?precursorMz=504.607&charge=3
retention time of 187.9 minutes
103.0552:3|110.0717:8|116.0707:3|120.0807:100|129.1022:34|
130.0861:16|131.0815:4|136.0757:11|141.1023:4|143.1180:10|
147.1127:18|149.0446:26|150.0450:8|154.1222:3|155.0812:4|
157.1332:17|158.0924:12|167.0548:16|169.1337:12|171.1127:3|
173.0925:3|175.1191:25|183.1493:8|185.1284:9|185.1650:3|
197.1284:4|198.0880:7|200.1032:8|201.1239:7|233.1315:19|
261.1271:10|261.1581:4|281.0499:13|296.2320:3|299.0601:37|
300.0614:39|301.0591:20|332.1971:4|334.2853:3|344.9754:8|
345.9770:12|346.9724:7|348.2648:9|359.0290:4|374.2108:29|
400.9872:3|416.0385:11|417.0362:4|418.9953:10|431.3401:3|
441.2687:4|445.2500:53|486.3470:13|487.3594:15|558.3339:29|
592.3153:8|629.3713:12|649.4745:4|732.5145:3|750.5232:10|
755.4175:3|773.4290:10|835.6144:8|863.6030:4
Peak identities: 120.0807 (F immonium), 158.0924 (y1-NH3), 175.1191 (y1), 197.1284 (b2-CH4SO), 233.1315 (a2), 261.1271 (b2), 332.1971 (int. LFA), 374.2108 (b3), 445.2500 (y4), 558.3339 (y5), 592.3153 (b5), 629.3713 (y6), 755.4175 (y8-H2O), 773.4290 (y8)
Match: M(ox)ILFAFGSALAQAR
Confidence in the match: near certain, 99%
Mods: oxidation on M1; Formula: C69H110N18O18S; Monoisotopic mass: 1510.7966 Da; Source protein: Large ribosomal subunit protein mL37 (MRPL37, Q9BZE1); Protein's organism: Homo sapiens; Neutral mass: 1510.799 Da

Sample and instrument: Species: Homo sapiens. Sample details: strain: HUVEC (primary human umbilical vein endothelial cells); material: endothelial cells; extract: cytoplasmic protein fraction; treatment: untreated control; method: Q Exactive, data-dependent acquisition, label-free. Digest: trypsin. For these spectra the fragmentation method was HCD.